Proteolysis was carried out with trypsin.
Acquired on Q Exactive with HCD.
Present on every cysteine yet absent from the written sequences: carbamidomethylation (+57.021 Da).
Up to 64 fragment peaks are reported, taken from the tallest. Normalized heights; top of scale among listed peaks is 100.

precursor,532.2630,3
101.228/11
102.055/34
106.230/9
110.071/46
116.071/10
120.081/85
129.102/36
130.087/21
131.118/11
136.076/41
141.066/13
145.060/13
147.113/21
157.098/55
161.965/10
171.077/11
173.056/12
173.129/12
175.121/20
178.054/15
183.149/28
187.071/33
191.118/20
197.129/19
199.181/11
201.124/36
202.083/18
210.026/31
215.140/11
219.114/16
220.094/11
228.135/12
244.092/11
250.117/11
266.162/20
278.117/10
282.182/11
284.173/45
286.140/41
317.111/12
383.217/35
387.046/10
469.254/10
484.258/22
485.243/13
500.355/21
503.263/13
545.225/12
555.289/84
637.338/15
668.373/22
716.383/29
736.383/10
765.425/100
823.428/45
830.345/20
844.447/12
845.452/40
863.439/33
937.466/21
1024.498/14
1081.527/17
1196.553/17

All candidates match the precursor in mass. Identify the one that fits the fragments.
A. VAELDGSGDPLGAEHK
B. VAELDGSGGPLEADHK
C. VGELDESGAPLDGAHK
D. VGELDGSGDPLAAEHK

Option: D; peptide: VGELDGSGDPLAAEHK. Looking at matched b and y ions, we get 3 for A, 2 for B, 6 for C and 13 for D.

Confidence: 0.99
Peak labels:
- 102.055: immonium E
- 110.071: immonium H
- 129.102: a2
- 130.087: y1-NH3
- 145.060: internal GS
- 147.113: y1
- 157.098: b2
- 173.056: internal DG
- 187.071: internal GE
- 202.083: internal GSG
- 266.162: y2-H2O
- 282.182: internal PLA
- 284.173: y2
- 286.140: b3
- 317.111: internal DGSG
- 383.217: y7++
- 555.289: y5
- 668.373: y6
- 765.425: y7
- 830.345: b9
- 937.466: y9
- 1024.498: y10
- 1081.527: y11
- 1196.553: y12